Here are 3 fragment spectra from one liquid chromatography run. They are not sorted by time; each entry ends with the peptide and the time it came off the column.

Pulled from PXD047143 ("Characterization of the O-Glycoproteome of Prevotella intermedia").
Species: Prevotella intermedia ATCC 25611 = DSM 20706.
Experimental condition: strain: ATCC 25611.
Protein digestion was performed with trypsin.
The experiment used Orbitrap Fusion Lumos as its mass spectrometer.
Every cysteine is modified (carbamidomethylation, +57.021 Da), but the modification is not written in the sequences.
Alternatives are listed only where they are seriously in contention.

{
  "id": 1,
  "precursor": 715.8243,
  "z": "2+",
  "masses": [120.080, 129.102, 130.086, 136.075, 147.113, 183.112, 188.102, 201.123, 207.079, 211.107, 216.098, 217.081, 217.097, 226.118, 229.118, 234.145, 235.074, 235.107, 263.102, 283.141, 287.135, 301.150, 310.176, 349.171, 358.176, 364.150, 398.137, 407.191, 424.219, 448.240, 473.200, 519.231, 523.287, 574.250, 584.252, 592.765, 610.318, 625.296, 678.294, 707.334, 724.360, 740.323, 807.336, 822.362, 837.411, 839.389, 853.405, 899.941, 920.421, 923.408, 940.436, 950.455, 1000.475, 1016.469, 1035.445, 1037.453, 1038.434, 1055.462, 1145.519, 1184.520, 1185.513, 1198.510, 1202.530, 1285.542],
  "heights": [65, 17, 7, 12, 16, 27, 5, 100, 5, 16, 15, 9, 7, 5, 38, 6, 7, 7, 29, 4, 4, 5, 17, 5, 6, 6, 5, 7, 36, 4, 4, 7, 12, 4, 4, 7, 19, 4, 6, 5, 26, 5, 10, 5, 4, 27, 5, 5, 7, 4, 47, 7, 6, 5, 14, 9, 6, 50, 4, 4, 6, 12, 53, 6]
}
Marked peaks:
147.11: y1 +K
310.18: y2 +Y
424.22: y3 +N
523.29: y4 +V
610.32: y5 +S
724.36: y6 +N
839.39: y7 +N(+0.98)
940.44: y8 +T
1055.46: y9 +D
1202.53: y10 +F
229.12: b2 +EV
129.10: y1-H2O
130.09: y1-NH3
407.19: y3-NH3
707.33: y6-NH3
822.36: y7-NH3
923.41: y8-NH3
1037.45: y9-H2O
1038.43: y9-NH3
519.23: y9-H2O²⁺
1184.52: y10-H2O
1185.51: y10-NH3
592.77: y10-H2O²⁺
211.11: b2-H2O
358.18: b3-H2O
473.20: b4-H2O
574.25: b5-H2O
201.12: a2
217.08: internal-DT
235.11: internal-FD-CO
263.10: internal-FD
283.14: internal-NSV-H2O
301.15: internal-NSV
364.15: internal-FDT
120.08: imm. F
136.08: imm. Y
Putative IDs:
- EVFDTN(+0.98)NSVNYK (confidence 95%)
Elution time: 32.6 minutes

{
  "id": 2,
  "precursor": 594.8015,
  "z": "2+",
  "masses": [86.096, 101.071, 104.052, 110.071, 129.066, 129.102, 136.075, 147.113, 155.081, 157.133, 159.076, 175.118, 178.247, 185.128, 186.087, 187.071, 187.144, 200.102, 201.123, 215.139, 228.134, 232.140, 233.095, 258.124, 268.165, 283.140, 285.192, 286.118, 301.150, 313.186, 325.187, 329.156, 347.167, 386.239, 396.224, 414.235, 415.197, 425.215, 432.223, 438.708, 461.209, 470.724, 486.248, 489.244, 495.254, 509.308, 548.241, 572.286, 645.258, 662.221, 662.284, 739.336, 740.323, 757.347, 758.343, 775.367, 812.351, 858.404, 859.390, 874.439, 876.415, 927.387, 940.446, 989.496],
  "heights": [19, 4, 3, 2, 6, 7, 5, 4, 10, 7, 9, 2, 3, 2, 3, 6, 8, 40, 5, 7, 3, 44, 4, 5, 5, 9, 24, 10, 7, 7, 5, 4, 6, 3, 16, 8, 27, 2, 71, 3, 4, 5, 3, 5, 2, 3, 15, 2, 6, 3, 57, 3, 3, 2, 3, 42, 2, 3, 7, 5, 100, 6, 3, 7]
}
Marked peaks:
175.12: y1 +R
232.14: y2 +G
347.17: y3 +N(+0.98)
461.21: y4 +N
548.24: y5 +S
662.28: y6 +N
775.37: y7 +I
876.42: y8 +T
438.71: y8²⁺
989.50: y9 +I
495.25: y9²⁺
129.07: b2 +AG
200.10: b3 +A
313.19: b4 +I
414.24: b5 +T
329.16: y3-H2O
645.26: y6-NH3
758.34: y7-NH3
858.40: y8-H2O
859.39: y8-NH3
486.25: y9-H2O²⁺
396.22: b5-H2O
509.31: b6-H2O
101.07: a2
285.19: a4
386.24: a5
157.13: internal-AI-CO
185.13: internal-AI
187.14: internal-IT-CO
215.14: internal-IT
228.13: internal-IN
86.10: imm. L/I
Putative IDs:
- AGAITINSNN(+0.98)GR (confidence 99%)
Elution time: 26.0 minutes

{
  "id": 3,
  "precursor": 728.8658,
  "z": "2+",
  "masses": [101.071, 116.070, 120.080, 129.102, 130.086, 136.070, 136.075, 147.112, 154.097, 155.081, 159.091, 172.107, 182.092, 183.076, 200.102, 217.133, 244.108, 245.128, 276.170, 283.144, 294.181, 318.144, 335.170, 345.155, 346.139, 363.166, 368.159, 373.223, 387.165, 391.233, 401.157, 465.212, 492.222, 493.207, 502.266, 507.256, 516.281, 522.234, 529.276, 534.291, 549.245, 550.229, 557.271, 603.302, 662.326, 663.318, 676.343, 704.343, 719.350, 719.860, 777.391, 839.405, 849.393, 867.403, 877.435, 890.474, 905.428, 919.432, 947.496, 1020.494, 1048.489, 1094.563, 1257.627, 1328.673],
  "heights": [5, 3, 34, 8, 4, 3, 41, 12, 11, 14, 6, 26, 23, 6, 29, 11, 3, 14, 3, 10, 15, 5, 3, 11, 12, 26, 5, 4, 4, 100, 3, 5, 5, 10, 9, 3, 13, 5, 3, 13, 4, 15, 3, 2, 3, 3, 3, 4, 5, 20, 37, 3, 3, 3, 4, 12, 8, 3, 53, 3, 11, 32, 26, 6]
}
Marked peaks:
147.11: y1 +K
294.18: y2 +F
391.23: y3 +P
534.29: y4 +E(+14.02)
777.39: y6 +GW
890.47: y7 +L
947.50: y8 +G
1094.56: y9 +F
1257.63: y10 +Y
1328.67: y11 +A
200.10: b2 +QA
363.17: b3 +Y
129.10: y1-H2O
130.09: y1-NH3
276.17: y2-H2O
373.22: y3-H2O
516.28: y4-H2O
182.09: b2-H2O
183.08: b2-NH3
345.16: b3-H2O
346.14: b3-NH3
492.22: b4-H2O
493.21: b4-NH3
549.25: b5-H2O
550.23: b5-NH3
662.33: b6-H2O
663.32: b6-NH3
719.35: b7-H2O
905.43: b8-H2O
1048.49: b9-H2O
101.07: a1
172.11: a2
335.17: a3
719.86: precursor-H2O²⁺
217.13: internal-PF-CO
244.11: internal-GW
245.13: internal-PF
368.16: internal-YFG
387.17: internal-GWE(+14.02)
120.08: imm. F
136.08: imm. Y
159.09: imm. W
Putative IDs:
- QAYFGLGWE(+14.02)PFK (confidence 90%)
Elution time: 52.5 minutes